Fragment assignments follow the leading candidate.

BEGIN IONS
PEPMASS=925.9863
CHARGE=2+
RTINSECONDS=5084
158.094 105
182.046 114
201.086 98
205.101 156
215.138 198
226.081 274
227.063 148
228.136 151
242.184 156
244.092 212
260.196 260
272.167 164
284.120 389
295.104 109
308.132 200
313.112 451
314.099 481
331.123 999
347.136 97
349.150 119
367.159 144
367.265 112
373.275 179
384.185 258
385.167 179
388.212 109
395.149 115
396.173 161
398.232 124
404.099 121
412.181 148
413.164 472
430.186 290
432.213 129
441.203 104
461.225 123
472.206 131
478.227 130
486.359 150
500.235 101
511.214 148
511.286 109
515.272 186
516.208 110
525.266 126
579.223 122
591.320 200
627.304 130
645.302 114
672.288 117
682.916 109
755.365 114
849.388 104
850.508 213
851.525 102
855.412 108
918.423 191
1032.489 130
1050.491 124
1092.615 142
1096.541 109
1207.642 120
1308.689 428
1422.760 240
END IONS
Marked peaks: 215.14 = internal IT; 226.08 = b_2-H2O; 227.06 = b_2-NH3; 242.18 = y_2-H2O; 244.09 = b_2; 260.20 = y_2; 313.11 = b_3-H2O; 314.10 = b_3-NH3; 331.12 = b_3; 373.28 = y_3; 412.18 = b_4-H2O; 413.16 = b_4-NH3; 430.19 = b_4; 478.23 = internal INYS; 486.36 = y_4; 525.27 = b_5-H2O; 627.30 = b_6-NH3; 850.51 = y_7; 1092.62 = y_9; 1207.64 = y_10; 1308.69 = y_11
Interpretation: QDSVITDEINYSLILK
How sure: secure
Modified residues: none; Molecular formula: C82H135N19O29; Monoisotopic mass: 1849.9673 Da; Mass error: -5.0 ppm; Explained intensity: 49%; Backbone bonds with an ion: 10 of 15; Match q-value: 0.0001; Protein match: Glutamate--cysteine ligase catalytic subunit (Gclc, P19468); Residues: 589-604; Organism: Rattus norvegicus; Measured neutral mass: 1849.958 Da; Order not shown by the fragments: Q1-D2, E8-I9, N10-S12, L15-K16

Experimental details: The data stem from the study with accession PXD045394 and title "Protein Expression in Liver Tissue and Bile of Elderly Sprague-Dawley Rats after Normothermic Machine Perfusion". Species: Rattus norvegicus. Sample conditions: strain: Sprague-Dawley; material: liver tissue. The proteins underwent trypsin digestion. Spectrometer: impact II.